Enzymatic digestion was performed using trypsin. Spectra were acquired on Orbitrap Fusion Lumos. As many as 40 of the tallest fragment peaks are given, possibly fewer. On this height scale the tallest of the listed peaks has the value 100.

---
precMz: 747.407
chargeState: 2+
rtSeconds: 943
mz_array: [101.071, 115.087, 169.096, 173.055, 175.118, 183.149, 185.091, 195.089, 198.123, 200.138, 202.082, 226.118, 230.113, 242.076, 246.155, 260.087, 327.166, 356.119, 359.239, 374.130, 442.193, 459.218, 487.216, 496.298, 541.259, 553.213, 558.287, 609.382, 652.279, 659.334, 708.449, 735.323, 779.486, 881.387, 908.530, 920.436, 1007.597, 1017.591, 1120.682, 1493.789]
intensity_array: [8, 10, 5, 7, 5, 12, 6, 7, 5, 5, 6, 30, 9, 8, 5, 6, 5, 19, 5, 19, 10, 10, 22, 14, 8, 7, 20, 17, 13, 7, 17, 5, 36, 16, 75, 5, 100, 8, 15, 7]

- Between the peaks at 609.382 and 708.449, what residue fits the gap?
  Spacing 99.067 -> valine (V), residue mass 99.068.

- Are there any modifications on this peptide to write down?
  No, nothing to report.

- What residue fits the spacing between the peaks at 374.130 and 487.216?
  The step is 113.086; leucine or isoleucine (L/I) has residue mass 113.084 and matches it.

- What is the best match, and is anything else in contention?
  DGSNIVEAVLHLAR
Confidence: 99%
Runners-up: none found

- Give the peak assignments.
  173.06: b2; 175.12: y1; 202.08: internal-SN; 242.08: b3-H2O; 246.16: y2; 260.09: b3; 356.12: b4-H2O; 359.24: y3; 374.13: b4; 459.22: a5; 487.22: b5; 496.30: y4; 609.38: y5; 708.45: y6; 779.49: y7; 908.53: y8; 1007.60: y9; 1120.68: y10

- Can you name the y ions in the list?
  y1, y2, y3, y4, y5, y6, y7, y8, y9 and y10.

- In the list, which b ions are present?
  b2, b3, b4 and b5.

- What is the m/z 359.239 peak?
  For m/z 359.239, the assignment is y3: the last 3 residues (LAR), charge 1+.